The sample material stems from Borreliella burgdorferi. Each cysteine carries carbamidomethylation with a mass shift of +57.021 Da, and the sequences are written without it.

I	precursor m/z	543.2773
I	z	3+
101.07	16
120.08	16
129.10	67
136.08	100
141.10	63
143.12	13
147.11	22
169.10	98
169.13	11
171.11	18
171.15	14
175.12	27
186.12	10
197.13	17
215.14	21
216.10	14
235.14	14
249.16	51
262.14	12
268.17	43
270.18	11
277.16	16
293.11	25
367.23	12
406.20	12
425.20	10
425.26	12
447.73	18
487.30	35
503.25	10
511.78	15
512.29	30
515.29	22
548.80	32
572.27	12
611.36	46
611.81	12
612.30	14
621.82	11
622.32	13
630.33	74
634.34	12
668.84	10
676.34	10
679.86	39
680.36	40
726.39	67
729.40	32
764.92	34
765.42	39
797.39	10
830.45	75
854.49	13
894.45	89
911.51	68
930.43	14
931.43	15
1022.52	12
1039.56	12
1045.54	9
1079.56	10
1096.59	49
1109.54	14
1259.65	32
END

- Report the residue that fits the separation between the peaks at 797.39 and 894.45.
  The peaks are 97.06 apart, matching proline (P) with residue mass 97.05.

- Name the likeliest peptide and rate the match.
  #1 IYELSQPYM[Oxidation]PSKR (prob. 99%)

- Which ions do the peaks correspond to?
  101.07 imm(Q), 136.08 imm(Y), 175.12 y1, 249.16 a2, 277.16 b2, 406.20 b3, 447.73 y7++, 487.30 y4, 503.25 y8-NH3++, 634.34 y5, 676.34 y11++, 797.39 y6, 830.45 y7-CH4SO, 894.45 y7, 1045.54 y9-CH4SO, 1109.54 y9

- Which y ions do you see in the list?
  y1, y4, y5, y6, y7, y9 and y11.

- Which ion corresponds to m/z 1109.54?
  That's y9 at m/z 1109.54, in other words the last 9 residues (SQPYMPSKR), charge 1+.